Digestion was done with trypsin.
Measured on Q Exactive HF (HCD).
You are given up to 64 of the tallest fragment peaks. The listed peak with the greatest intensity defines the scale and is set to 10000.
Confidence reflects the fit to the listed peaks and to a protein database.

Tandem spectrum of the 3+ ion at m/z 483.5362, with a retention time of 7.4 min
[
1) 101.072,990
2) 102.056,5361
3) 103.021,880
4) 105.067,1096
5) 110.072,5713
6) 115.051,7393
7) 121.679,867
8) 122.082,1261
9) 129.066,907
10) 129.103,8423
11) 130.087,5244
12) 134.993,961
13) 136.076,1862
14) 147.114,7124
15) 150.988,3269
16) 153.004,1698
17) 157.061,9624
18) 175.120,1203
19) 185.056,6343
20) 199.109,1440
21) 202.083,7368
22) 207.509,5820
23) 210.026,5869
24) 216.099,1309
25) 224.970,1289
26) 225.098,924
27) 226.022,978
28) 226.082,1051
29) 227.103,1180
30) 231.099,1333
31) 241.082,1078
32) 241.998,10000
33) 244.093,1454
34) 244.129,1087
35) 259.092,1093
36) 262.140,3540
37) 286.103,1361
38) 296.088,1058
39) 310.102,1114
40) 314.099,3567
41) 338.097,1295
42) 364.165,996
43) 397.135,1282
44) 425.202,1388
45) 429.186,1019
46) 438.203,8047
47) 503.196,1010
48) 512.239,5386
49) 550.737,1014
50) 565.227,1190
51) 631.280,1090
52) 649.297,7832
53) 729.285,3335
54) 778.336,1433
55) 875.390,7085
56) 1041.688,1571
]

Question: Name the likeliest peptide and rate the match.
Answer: {"SNEENPEHSYDK": 0.99}

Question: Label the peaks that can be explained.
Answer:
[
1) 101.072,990 [n/a]
2) 102.056,5361 [imm. E]
3) 103.021,880 [n/a]
4) 105.067,1096 [n/a]
5) 110.072,5713 [imm. H]
6) 115.051,7393 [n/a]
7) 121.679,867 [n/a]
8) 122.082,1261 [n/a]
9) 129.066,907 [n/a]
10) 129.103,8423 [y1-H2O]
11) 130.087,5244 [y1-NH3]
12) 134.993,961 [n/a]
13) 136.076,1862 [imm. Y]
14) 147.114,7124 [y1]
15) 150.988,3269 [n/a]
16) 153.004,1698 [n/a]
17) 157.061,9624 [n/a]
18) 175.120,1203 [n/a]
19) 185.056,6343 [b2-NH3]
20) 199.109,1440 [internal-PE-CO]
21) 202.083,7368 [b2]
22) 207.509,5820 [n/a]
23) 210.026,5869 [n/a]
24) 216.099,1309 [internal-NE-CO]
25) 224.970,1289 [n/a]
26) 225.098,924 [internal-HS]
27) 226.022,978 [n/a]
28) 226.082,1051 [internal-NE-H2O]
29) 227.103,1180 [internal-PE]
30) 231.099,1333 [internal-EE-CO]
31) 241.082,1078 [internal-EE-H2O]
32) 241.998,10000 [n/a]
33) 244.093,1454 [internal-NE]
34) 244.129,1087 [y2-H2O]
35) 259.092,1093 [internal-EE]
36) 262.140,3540 [y2]
37) 286.103,1361 [n/a]
38) 296.088,1058 [n/a]
39) 310.102,1114 [n/a]
40) 314.099,3567 [b3-NH3]
41) 338.097,1295 [n/a]
42) 364.165,996 [internal-PEH]
43) 397.135,1282 [n/a]
44) 425.202,1388 [y3]
45) 429.186,1019 [n/a]
46) 438.203,8047 [y7++]
47) 503.196,1010 [n/a]
48) 512.239,5386 [y4]
49) 550.737,1014 [y9-H2O++]
50) 565.227,1190 [n/a]
51) 631.280,1090 [y5-H2O]
52) 649.297,7832 [y5]
53) 729.285,3335 [internal-PEHSYD]
54) 778.336,1433 [y6]
55) 875.390,7085 [y7]
56) 1041.688,1571 [n/a]
]

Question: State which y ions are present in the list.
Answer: y1, y2, y3, y4, y5, y6 and y7.

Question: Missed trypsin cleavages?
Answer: It has none.